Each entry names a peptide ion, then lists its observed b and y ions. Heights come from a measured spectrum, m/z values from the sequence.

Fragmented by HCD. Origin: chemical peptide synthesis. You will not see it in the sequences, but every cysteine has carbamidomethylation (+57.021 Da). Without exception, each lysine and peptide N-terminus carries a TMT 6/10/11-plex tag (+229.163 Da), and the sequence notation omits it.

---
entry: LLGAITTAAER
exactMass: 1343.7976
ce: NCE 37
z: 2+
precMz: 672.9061
mzs: [343.254,175.119,1002.558,584.397,889.474,697.481,456.338,513.360,798.529,1170.693,648.331,761.415,899.576,970.613,832.452,1041.651,446.236,547.283,375.199,304.162]
intensities: [100,91,84,71,71,46,38,27,22,17,16,14,13,13,12,12,10,9,7,5]
ion: ["b1+","y1+","y10+","b4+","y9+","b5+","b2+","b3+","b6+","b10+","y6+","y7+","b7+","b8+","y8+","b9+","y4+","y5+","y3+","y2+"]

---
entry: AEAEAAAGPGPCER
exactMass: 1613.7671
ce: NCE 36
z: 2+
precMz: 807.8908
mzs: [430.250,301.207,630.330,175.119,772.404,701.367,843.441,900.462,501.287,985.452,715.319,914.415,1185.532,561.245,1114.495,304.162,1054.537,1314.574,618.266,464.192,997.515,1440.663]
intensities: [100,76,74,70,66,57,53,46,40,33,28,22,19,15,13,12,11,8,6,3,2,1]
ion: ["b2+","b1+","b4+","y1+","b6+","b5+","b7+","b8+","b3+","y10+","y6+","y9+","y12+","y4+","y11+","y2+","b10+","y13+","y5+","y3+","b9+","b13+"]

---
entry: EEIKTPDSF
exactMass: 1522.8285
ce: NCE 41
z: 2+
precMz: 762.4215
mzs: [488.255,636.366,601.339,359.213,479.802,923.504,530.326,465.198,679.882,958.597,1036.588,166.086,566.246,1165.630,253.118,1059.645,368.145]
intensities: [100,68,49,33,29,12,11,9,6,6,6,5,4,4,3,3,2]
ion: ["b2+","b7++","b3+","b1+","b4++","y6+","b5++","y4+","b8++","b4+","y7+","y1+","y5+","y8+","y2+","b5+","y3+"]

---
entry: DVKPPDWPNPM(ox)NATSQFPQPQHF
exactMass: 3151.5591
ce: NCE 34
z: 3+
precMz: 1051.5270
mzs: [555.832,303.145,528.257,801.523,754.419,1110.656,648.871,753.368,345.197,401.265,1296.735,900.436,449.792,444.266,697.398,1115.527,1507.831,969.003,1019.527,1216.575,431.204,802.945,823.375,933.485,1287.612,1401.655,898.576]
intensities: [100,37,33,32,25,23,22,19,13,7,7,6,5,4,4,4,4,3,3,3,2,2,2,2,2,2,1]
ion: ["b6++","y2+","y4+","b3+","b9++","b6+","b7++","y6+","b1+","b3++","b7+","y7+","b4++","b2+","b8++","y9+","b9+","b13++","b14++","y10+","y3+","b10++","y14++","b12++","y11+","y12+","b4+"]

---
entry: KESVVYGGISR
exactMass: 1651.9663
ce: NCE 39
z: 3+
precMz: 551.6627
mzs: [501.323,639.877,175.119,451.789,402.255,358.739,652.341,489.278,751.410,739.935,582.855,611.366,937.510,696.419,850.478,294.218,1066.553,432.257,262.151,803.503,902.571,1001.640]
intensities: [100,95,89,82,81,63,62,52,45,30,27,26,21,15,15,13,13,11,10,8,7,6]
ion: ["b5++","b8++","y1+","b4++","b3++","b2++","y6+","y5+","y7+","b10++","b6++","b7++","y9+","b9++","y8+","b1++","y10+","y4+","y2+","b3+","b4+","b5+"]

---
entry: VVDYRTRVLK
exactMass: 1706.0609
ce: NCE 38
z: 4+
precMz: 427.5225
mzs: [388.919,543.334,376.276,329.239,423.292,489.360,428.307,588.428,372.768,460.284]
intensities: [100,48,18,16,10,10,8,2,1,1]
ion: ["y7+++","b3+","y1+","b1+","y5++","y2+","b2+","y3+","y4++","y9+++"]

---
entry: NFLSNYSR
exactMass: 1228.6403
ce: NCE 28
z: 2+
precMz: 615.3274
mzs: [175.119,805.441,604.366,968.504,344.213,1055.536,491.282,626.289,739.373,691.398,886.442]
intensities: [100,81,64,64,59,59,54,45,43,40,40]
ion: ["y1+","b5+","b3+","b6+","b1+","b7+","b2+","y5+","y6+","b4+","y7+"]

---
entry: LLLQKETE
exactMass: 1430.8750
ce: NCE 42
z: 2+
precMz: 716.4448
mzs: [343.254,456.338,569.422,697.481,735.409,976.551,863.467,1089.635,592.394,527.873,642.918,249.108]
intensities: [100,82,46,32,24,20,18,17,14,12,4,2]
ion: ["b1+","b2+","b3+","b4+","y4+","y6+","y5+","y7+","b6++","b5++","b7++","y2+"]

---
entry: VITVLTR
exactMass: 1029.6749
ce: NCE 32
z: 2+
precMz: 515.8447
mzs: [175.119,642.439,755.523,702.451,329.239,543.370,442.323,589.367,276.167,389.251,488.319]
intensities: [100,54,52,50,34,26,17,17,5,4,4]
ion: ["y1+","b4+","b5+","y6+","b1+","b3+","b2+","y5+","y2+","y3+","y4+"]